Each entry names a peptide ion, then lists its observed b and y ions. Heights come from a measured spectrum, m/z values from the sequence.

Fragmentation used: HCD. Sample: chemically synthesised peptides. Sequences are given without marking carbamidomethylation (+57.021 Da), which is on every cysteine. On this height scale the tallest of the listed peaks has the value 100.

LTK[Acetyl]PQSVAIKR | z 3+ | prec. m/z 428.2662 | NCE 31
152.111 5 y2^2
175.119 25 y1
215.139 11 b2
244.171 10 y4^2
303.214 14 y2
305.682 2 b5^2
385.245 18 b3
401.251 9 y7^2
416.298 20 y3
449.777 100 y8^2
487.335 87 y4
534.830 23 y9^2
585.354 3 y10^2
586.404 24 y5
610.356 3 b5
673.436 68 y6
697.388 8 b6
801.494 23 y7
898.547 83 y8

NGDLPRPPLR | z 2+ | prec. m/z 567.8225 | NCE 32
172.072 13 b2
175.119 35 y1
287.099 24 b3
368.235 13 y6^2
400.183 3 b4
424.777 100 y7^2
482.309 21 y4
510.801 1 y9^2
653.337 8 b6
735.462 3 y6
960.526 20 b9

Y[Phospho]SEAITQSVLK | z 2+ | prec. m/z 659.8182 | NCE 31
147.113 12 y1
260.197 13 y2
331.069 59 b2
359.265 4 y3
446.297 15 y4
460.112 18 b3
531.149 24 b4
574.356 11 y5
644.233 5 b5
675.404 100 y6
788.488 48 y7
859.525 49 y8
988.567 18 y9
1075.599 7 y10

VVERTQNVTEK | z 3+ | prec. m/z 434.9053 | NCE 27
147.113 4 y1
199.144 7 b2
276.155 3 y2
377.203 5 y3
476.271 1 y4
488.265 6 y8^2
552.786 100 y9^2
590.314 2 y5
602.320 78 y10^2
827.437 2 b7

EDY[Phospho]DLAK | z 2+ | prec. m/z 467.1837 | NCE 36
147.113 100 y1
218.150 95 y2
245.077 3 b2
331.234 31 y3
446.261 23 y4
603.133 3 b4
689.291 26 y5
804.318 13 y6

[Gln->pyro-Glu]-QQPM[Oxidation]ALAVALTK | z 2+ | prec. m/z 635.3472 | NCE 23
147.113 5 y1
240.098 3 b2
248.160 2 y2
361.245 1 y3
432.282 4 y4
484.186 2 b4
515.802 100 y10^2
531.350 3 y5
555.223 5 b5
602.387 8 y6
668.307 3 b6
715.471 3 y7
739.344 3 b7
786.508 3 y8
1030.597 3 y10

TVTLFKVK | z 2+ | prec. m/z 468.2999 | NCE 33
147.113 13 y1
201.123 43 b2
246.181 13 y2
302.171 8 b3
317.718 1 y5^2
368.242 7 y6^2
374.276 16 y3
417.776 2 y7^2
521.345 38 y4
634.429 18 y5
735.476 100 y6
789.487 1 b7
834.545 3 y7

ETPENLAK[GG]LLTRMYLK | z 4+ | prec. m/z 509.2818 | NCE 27
147.113 4 y1
231.098 5 b2
260.197 2 y2
406.228 3 y6^2
427.257 6 y9^3
450.936 9 y10^3
462.770 9 y7^2
488.630 4 y11^3
519.312 14 y8^2
555.793 2 b9^2
569.659 2 y13^3
602.010 100 y14^3
612.335 4 b10^2
640.381 15 y9^2
675.900 15 y10^2
732.442 4 y11^2
789.463 11 y12^2
853.985 7 y13^2

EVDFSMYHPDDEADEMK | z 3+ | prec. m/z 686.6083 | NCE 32
147.113 14 y1
229.118 14 b2
278.153 22 y2
344.145 3 b3
407.196 8 y3
491.214 11 b4
522.223 5 y4
525.208 7 y9^2
593.260 6 y5
593.738 30 y10^2
675.269 11 y11^2
722.303 7 y6
740.790 20 y12^2
784.306 73 y13^2
837.329 8 y7
857.840 19 y14^2
915.353 39 y15^2
952.356 7 y8
964.888 1 y16^2
1049.409 100 y9
1186.468 14 y10
1349.531 3 y11

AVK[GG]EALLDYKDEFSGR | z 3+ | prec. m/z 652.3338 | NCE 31
171.113 21 b2
175.119 4 y1
232.140 3 y2
319.172 9 y3
413.251 28 b3
419.706 19 y7^2
466.241 16 y4
501.238 59 y8^2
542.293 7 b4
558.751 21 y9^2
595.283 24 y5
613.330 4 b5
615.293 24 y10^2
671.836 25 y11^2
707.354 54 y12^2
710.310 79 y6
726.414 8 b6
771.875 86 y13^2
838.405 23 y7
892.944 100 y14^2
942.479 3 y15^2
954.525 7 b8
1001.469 23 y8
1116.496 33 y9
1229.580 16 y10
1342.664 6 y11
1413.701 6 y12

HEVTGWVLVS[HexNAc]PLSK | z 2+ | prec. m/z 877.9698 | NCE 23
267.109 100 b2
366.177 32 b3
444.282 59 y4
524.246 16 b5
710.326 27 b6
734.393 18 y5
809.394 31 b7
922.478 29 b8
946.546 25 y7
1021.547 29 b9
1288.715 20 y10
1389.762 29 y11

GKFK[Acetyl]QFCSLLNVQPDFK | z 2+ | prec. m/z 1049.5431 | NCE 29
147.113 6 y1
186.124 6 b2
294.181 44 y2
333.192 3 b3
409.208 2 y3
503.298 10 b4
506.261 100 y4
631.356 8 b5
634.320 13 y5
733.388 12 y6
778.425 6 b6
847.431 15 y7
938.455 6 b7
960.515 9 y8
1073.599 2 y9
1138.571 6 b9
1160.631 10 y10
1251.655 8 b10
1320.662 10 y11
1365.698 3 b11
1464.767 8 b12
1467.730 14 y12
1592.825 11 b13
1595.789 6 y13

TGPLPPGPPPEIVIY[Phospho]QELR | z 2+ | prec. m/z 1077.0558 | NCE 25
256.129 3 b3
466.266 2 b5
620.340 3 b7
767.389 1 y12^2
795.900 1 y13^2
844.426 1 y14^2
892.953 100 y15^2
998.021 4 y17^2
1436.719 1 y11
1533.771 3 y12
1687.845 3 y14
1784.898 1 y15